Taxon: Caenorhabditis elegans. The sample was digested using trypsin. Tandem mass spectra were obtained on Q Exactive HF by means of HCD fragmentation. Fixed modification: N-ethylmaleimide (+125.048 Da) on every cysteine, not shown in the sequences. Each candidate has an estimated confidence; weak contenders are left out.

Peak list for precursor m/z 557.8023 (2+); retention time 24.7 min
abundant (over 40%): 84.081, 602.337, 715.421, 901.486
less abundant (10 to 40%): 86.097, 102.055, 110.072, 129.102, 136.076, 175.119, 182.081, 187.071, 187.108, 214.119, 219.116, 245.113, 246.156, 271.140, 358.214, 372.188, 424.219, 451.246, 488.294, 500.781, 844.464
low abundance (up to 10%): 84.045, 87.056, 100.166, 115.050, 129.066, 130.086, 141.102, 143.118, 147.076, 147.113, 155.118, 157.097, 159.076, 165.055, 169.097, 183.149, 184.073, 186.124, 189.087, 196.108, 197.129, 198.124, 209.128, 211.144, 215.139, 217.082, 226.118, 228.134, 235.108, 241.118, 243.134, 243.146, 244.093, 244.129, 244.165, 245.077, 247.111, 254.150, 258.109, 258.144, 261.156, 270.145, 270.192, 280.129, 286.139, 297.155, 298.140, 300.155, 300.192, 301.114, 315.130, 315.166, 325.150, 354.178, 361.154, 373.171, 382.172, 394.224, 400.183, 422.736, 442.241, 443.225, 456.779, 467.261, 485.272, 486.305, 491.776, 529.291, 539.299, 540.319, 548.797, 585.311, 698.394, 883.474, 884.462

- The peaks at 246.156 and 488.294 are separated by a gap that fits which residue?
  Gap of 242.138 observed, consistent with residue mass 242.138 for lysine (K) with a diglycine remnant of ubiquitin.

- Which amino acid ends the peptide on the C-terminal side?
  Arginine (R).

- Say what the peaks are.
  84.045  imm(E-H2O)
86.097  imm(L/I)
87.056  a2
102.055  imm(E)
115.050  b2
129.102  GV-CO internal
157.097  GV internal
159.076  GE-CO internal
175.119  y1
186.124  a3
187.071  GE internal
196.108  b3-H2O
214.119  b3
215.139  EL-CO internal
228.134  LN internal
243.134  EL internal
243.146  a4
246.156  y2
271.140  b4
286.139  VGE internal
300.155  GEL internal
358.214  y5++
372.188  a5
382.172  b5-H2O
400.183  b5
422.736  y6++
442.241  y7-H2O++
451.246  y7++
488.294  y3
491.776  y8-H2O++
500.781  y8++
529.291  y9++
548.797  precursor-H2O++
585.311  y4-NH3
602.337  y4
698.394  y5-NH3
715.421  y5
844.464  y6
883.474  y7-H2O
884.462  y7-NH3
901.486  y7

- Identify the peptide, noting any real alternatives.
  GGVGELNK[GG]AR [very high, 99%]

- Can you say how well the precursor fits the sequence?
  By calculation the m/z is 557.8018, which means an error of +0.9 ppm.

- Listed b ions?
  b2, b3, b4 and b5.

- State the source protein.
  Probable V-type proton ATPase subunit F (vha-9, Q23680), residues 25 to 34.